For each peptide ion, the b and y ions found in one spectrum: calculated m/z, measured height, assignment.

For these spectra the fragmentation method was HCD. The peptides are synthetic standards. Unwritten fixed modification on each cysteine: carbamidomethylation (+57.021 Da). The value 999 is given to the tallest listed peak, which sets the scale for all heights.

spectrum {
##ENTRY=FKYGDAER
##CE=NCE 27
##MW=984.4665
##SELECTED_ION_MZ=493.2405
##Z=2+
peak_mz & height & Annotation \\
175.119 & 27 & y1 \\
276.171 & 220 & b2 \\
304.162 & 3 & y2 \\
355.659 & 4 & y6++ \\
375.199 & 68 & y3 \\
419.706 & 209 & y7++ \\
439.234 & 65 & b3 \\
490.226 & 21 & y4 \\
496.255 & 5 & b4 \\
547.247 & 206 & y5 \\
611.282 & 15 & b5 \\
710.310 & 999 & y6 \\
811.362 & 5 & b7 \\
838.405 & 22 & y7 \\
}

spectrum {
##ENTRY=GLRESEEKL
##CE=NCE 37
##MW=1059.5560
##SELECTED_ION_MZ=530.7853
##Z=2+
peak_mz & height & Annotation \\
132.102 & 72 & y1 \\
171.113 & 41 & b2 \\
260.197 & 187 & y2 \\
327.214 & 121 & b3 \\
336.669 & 8 & b6++ \\
389.239 & 27 & y3 \\
456.257 & 81 & b4 \\
465.238 & 22 & b8++ \\
543.289 & 143 & b5 \\
672.331 & 886 & b6 \\
734.357 & 10 & y6 \\
801.374 & 999 & b7 \\
890.458 & 9 & y7 \\
929.469 & 134 & b8 \\
}

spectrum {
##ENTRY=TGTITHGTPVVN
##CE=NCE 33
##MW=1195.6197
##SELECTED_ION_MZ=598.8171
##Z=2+
peak_mz & height & Annotation \\
133.061 & 388 & y1 \\
159.076 & 83 & b2 \\
232.129 & 274 & y2 \\
260.124 & 60 & b3 \\
362.193 & 16 & y7++ \\
373.208 & 11 & b4 \\
385.196 & 62 & b8++ \\
412.717 & 14 & y8++ \\
428.250 & 108 & y4 \\
433.722 & 359 & b9++ \\
469.259 & 291 & y9++ \\
474.256 & 139 & b5 \\
483.256 & 127 & b10++ \\
532.790 & 32 & b11++ \\
611.315 & 112 & b6 \\
668.336 & 134 & b7 \\
723.378 & 28 & y7 \\
769.384 & 681 & b8 \\
824.426 & 35 & y8 \\
866.437 & 48 & b9 \\
937.510 & 147 & y9 \\
965.505 & 999 & b10 \\
1038.558 & 7 & y10 \\
1064.573 & 130 & b11 \\
}

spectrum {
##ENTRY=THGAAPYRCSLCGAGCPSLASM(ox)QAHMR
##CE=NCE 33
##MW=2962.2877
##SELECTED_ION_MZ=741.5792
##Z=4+
peak_mz & height & Annotation \\
175.119 & 393 & y1 \\
239.114 & 999 & b2 \\
296.135 & 171 & b3 \\
306.159 & 194 & y2 \\
367.172 & 158 & b4 \\
395.178 & 125 & y6++ \\
438.210 & 292 & b5 \\
438.694 & 181 & y7++ \\
443.218 & 242 & y3 \\
514.255 & 207 & y4 \\
551.248 & 159 & b10++ \\
607.790 & 242 & b11++ \\
622.797 & 460 & y11++ \\
642.314 & 306 & y5 \\
687.806 & 290 & b12++ \\
716.316 & 336 & b13++ \\
751.835 & 477 & b14++ \\
780.346 & 679 & b15++ \\
860.361 & 937 & b16++ \\
876.381 & 520 & y7 \\
947.419 & 619 & y8 \\
1244.587 & 288 & y11 \\
}